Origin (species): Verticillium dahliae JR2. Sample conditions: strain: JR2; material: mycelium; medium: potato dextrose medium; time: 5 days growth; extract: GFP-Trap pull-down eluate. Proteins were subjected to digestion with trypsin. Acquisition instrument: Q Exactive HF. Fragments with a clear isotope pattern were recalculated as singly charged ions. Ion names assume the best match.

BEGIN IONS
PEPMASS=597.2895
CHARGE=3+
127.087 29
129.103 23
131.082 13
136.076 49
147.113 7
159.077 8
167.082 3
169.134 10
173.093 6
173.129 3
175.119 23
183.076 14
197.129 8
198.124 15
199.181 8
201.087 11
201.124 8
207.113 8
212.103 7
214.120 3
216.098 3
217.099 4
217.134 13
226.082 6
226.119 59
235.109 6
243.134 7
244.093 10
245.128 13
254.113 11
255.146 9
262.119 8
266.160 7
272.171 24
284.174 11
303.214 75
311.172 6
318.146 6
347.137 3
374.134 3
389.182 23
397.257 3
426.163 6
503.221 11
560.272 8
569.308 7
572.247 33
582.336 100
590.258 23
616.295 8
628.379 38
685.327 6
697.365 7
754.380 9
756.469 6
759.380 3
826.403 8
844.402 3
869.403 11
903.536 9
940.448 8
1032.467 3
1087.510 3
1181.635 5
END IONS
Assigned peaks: 175.119: y1 +R, 272.171: y2 +P, 582.336: y5 +PNV, 697.365: y6 +D, 826.403: y7 +E, 940.448: y8 +N, 1087.510: y9 +F, 226.119: b2 +[+57.0215]-PA, 389.182: b3 +Y, 503.221: b4 +N, 590.258: b5 +S, 255.146: y2-NH3, 572.247: b5-H2O, 685.327: b6-H2O, 127.087: a1, 198.124: a2, 169.134: VP-CO internal, 173.129: SI-CO internal, 197.129: VP internal, 201.124: SI internal, 207.113: AY-CO internal, 212.103: PN internal, 214.120: NV internal, 216.098: NE-CO internal, 226.082: NE-H2O internal, 235.109: AY internal, 244.093: NE internal, 262.119: FN internal, 311.172: PNV internal, 136.076: imm. Y
Top hit: [+57.0215]-PAYNSIFNEDPNVPR
ID confidence: medium, 70%
Neutral mass: 1788.847 Da